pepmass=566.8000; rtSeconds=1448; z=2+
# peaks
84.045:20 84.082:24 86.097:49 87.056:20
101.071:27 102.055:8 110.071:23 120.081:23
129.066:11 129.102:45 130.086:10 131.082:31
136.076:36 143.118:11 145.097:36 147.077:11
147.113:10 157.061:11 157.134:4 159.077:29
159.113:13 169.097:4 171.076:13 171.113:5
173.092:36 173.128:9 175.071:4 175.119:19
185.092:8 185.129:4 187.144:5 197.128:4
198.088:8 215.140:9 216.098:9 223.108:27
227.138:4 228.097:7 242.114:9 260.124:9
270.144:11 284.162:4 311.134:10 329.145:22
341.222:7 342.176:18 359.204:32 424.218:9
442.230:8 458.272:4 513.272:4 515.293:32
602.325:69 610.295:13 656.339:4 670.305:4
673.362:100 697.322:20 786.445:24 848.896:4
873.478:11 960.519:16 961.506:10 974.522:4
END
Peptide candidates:
1. [Carbamidomethyl]-TSTLASGVPSR (0.80)
2. [Carbamidomethyl]-TTSLASGVPSR (0.05)
Precursor neutral mass: 1131.585 Da
Fragment assignments, assuming the first:
- 86.097: Imm-L/I
- 131.082: a1
- 157.134: LA-CO internal
- 159.077: b1
- 175.119: y1
- 185.092: PS internal
- 185.129: LA internal
- 187.144: TL-CO internal
- 197.128: VP internal
- 198.088: ASG-H2O internal
- 215.140: TL internal
- 216.098: ASG internal
- 228.097: b2-H2O
- 284.162: VPS internal
- 329.145: b3-H2O
- 342.176: y3-NH3
- 359.204: y3
- 442.230: b4-H2O
- 458.272: y4
- 515.293: y5
- 602.325: y6
- 656.339: y7-NH3
- 673.362: y7
- 786.445: y8
- 974.522: y10

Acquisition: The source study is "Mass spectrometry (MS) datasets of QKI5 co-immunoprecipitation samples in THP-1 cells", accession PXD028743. Material from Homo sapiens was analysed. Recorded for this sample: strain: THP-1; material: nuclear lysate; treatment: IgG control immunoprecipitation. For digestion, trypsin was used. MS instrument: Q Exactive | fragmentation: HCD.